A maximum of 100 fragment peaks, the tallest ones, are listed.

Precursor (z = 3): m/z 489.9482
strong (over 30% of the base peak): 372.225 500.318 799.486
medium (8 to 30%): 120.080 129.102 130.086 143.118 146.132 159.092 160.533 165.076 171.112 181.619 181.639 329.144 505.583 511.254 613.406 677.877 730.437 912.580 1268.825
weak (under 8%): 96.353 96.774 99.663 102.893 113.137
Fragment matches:
- y4, 372.225
- y5, 500.318
- y6, 613.406
- y7, 799.486
- y8, 912.580
- y13(2+), 677.877
- b2, 171.112
- y1-H2O, 129.102
- y1-NH3, 130.086
- a2, 143.118
- internal VDN, 329.144
- immonium W, 159.092
Likeliest peptide: LGGVDNIWIKPGAK
Confidence in the match: 0.99
Mods: none
Molecular formula: C68H110N18O18
Calculated mass: 1466.8245 Da
Error: -1.2 ppm
Matched intensity: 67%
Cleavages seen: 7 of 13
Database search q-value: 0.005
Cleavage: one end was not made by the enzyme

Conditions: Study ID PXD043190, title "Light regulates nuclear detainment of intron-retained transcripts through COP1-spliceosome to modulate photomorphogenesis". The sample was sourced from Arabidopsis thaliana. Sample conditions: genotype: DCS3 overexpression (HA tag); treatment: immunoprecipitation bait DCS3 (HA tag). Peptides were generated by digestion with trypsin. Run on Orbitrap Fusion, fragmented with HCD.